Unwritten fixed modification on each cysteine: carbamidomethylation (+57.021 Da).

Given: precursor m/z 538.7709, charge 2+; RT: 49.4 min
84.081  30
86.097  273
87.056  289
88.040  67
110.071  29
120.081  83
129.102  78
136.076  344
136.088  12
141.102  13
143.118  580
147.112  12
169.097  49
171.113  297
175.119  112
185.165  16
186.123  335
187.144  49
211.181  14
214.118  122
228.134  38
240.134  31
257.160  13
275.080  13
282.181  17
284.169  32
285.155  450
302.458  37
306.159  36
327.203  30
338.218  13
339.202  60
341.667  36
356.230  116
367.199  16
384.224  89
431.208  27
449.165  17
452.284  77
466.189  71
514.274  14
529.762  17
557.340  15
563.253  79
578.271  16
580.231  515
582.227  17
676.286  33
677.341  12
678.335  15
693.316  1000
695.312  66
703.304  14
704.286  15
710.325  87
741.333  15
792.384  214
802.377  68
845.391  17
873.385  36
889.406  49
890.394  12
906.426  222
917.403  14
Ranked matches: {"GLNVINCMR": "99%"}
Chemical formula: C43H77N15O13S2 | Calculated monoisotopic mass: 1075.5267 Da | Mass error: +0.5 ppm | Protein: Uncharacterized protein (A0A7M7Q3P4) | Organism: Nasonia vitripennis | Residues the ladder does not order: G1-L2
Ions assigned: 86.097 is imm(L/I), 87.056 is imm(N), 143.118 is a2, 171.113 is b2, 175.119 is y1, 186.123 is internal-NV-CO, 214.118 is internal-NV, 228.134 is internal-LN, 257.160 is a3, 275.080 is internal-NC, 285.155 is b3, 306.159 is y2, 327.203 is internal-LNV, 356.230 is a4, 367.199 is b4-NH3, 384.224 is b4, 449.165 is y3-NH3, 466.189 is y3, 529.762 is p-H2O++, 580.231 is y4, 676.286 is y5-NH3, 693.316 is y5, 792.384 is y6, 889.406 is y7-NH3, 906.426 is y7
Probably co-isolated: SFRGDFYYFM(+15.99)HK (3+), giving 147.112 is y1, 284.169 is y2, 431.208 is y3, 563.253 is b5, 578.271 is y4, 710.325 is b6, 741.333 is y5, 873.385 is b7

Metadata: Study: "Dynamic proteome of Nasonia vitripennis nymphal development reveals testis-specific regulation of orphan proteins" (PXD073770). Taxon: Nasonia vitripennis. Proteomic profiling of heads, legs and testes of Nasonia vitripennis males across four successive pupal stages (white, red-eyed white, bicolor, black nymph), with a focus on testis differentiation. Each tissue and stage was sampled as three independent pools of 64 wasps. The digest was prepared with trypsin. Acquisition instrument: Q Exactive HF.